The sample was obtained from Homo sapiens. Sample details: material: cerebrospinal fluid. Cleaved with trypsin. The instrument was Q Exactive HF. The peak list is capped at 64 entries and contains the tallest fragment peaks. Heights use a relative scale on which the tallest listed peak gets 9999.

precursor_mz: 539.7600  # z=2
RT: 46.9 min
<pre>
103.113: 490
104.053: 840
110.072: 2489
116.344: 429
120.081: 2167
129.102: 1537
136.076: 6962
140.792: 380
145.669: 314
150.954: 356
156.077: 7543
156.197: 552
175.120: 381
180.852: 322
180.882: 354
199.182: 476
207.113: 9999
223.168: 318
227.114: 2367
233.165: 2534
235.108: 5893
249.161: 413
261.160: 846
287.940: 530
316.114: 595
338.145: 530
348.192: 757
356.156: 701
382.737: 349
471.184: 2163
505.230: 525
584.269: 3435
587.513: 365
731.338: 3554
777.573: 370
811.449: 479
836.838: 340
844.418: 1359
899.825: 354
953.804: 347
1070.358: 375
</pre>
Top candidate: AYIFIDEAH
Est. probability: 99%
Bond coverage: 7 of 8
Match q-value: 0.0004
From protein: Alpha-2-macroglobulin (A2M, P01023)
Taxon: Homo sapiens
Termini: one end was not made by the enzyme
Order taken from the database: A1-Y2
Assignments:
<pre>
103.113: 490 (none)
104.053: 840 (none)
110.072: 2489 (immonium H)
116.344: 429 (none)
120.081: 2167 (immonium F)
129.102: 1537 (none)
136.076: 6962 (immonium Y)
140.792: 380 (none)
145.669: 314 (none)
150.954: 356 (none)
156.077: 7543 (y1)
156.197: 552 (none)
175.120: 381 (none)
180.852: 322 (none)
180.882: 354 (none)
199.182: 476 (none)
207.113: 9999 (a2)
223.168: 318 (none)
227.114: 2367 (y2)
233.165: 2534 (int IF-28)
235.108: 5893 (b2)
249.161: 413 (none)
261.160: 846 (int IF)
287.940: 530 (none)
316.114: 595 (int DEA)
338.145: 530 (y3-18)
348.192: 757 (b3)
356.156: 701 (y3)
382.737: 349 (none)
471.184: 2163 (y4)
505.230: 525 (int FIDE)
584.269: 3435 (y5)
587.513: 365 (none)
731.338: 3554 (y6)
777.573: 370 (none)
811.449: 479 (none)
836.838: 340 (none)
844.418: 1359 (y7)
899.825: 354 (none)
953.804: 347 (none)
1070.358: 375 (none)
</pre>